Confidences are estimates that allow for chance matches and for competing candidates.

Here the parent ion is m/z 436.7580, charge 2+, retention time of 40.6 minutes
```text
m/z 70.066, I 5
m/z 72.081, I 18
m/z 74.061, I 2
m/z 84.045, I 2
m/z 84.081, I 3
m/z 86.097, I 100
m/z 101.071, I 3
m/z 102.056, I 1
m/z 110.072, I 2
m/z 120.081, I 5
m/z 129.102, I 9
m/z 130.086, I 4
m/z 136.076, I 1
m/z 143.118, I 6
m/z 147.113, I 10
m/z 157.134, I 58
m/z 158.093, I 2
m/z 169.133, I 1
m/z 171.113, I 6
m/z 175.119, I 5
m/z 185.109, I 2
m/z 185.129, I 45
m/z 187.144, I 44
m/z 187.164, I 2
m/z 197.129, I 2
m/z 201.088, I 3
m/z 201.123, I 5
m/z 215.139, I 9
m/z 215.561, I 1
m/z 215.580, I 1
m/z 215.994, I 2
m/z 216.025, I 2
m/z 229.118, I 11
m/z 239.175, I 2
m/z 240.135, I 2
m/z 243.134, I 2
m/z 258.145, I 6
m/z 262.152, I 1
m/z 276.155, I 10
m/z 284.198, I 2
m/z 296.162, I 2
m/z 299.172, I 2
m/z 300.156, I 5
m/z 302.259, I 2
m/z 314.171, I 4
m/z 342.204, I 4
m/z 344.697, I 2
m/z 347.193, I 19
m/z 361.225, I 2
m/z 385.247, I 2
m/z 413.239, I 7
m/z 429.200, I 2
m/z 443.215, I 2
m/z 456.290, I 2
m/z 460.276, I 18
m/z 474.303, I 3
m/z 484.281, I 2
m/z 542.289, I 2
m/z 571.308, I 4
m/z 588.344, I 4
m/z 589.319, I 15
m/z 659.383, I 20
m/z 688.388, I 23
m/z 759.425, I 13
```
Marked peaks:
mz,ion
72.081,imm V
84.045,imm E-18
84.081,imm K-17
86.097,imm L/I
102.056,imm E
129.102,y1-18
130.086,y1-17
143.118,int AV-28
147.113,y1
157.134,a2
171.113,int AV
185.129,b2
201.088,int AE
201.123,int VE-28
215.139,int EI-28
229.118,int VE
243.134,int EI
258.145,y2-18
276.155,y2
284.198,b3
296.162,int EIA-18
300.156,int AVE
314.171,int EIA
342.204,int VEI
344.697,y6^2
347.193,y3
385.247,a4
413.239,b4
443.215,int EIAE
460.276,y4
571.308,y5-18
589.319,y5
688.388,y6
759.425,y7
Putative peptide: LAVEIAEK
Posterior probability: 99%
PTMs: none
Elemental formula: C39H69N9O13
Theoretical neutral mass: 871.5015 Da
Cleavages seen: 7 of 7

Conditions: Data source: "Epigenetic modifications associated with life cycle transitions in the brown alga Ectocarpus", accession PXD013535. Sample species: Ectocarpus siliculosus. Enzyme: trypsin. MS instrument: Q Exactive HF-X | fragmentation: HCD.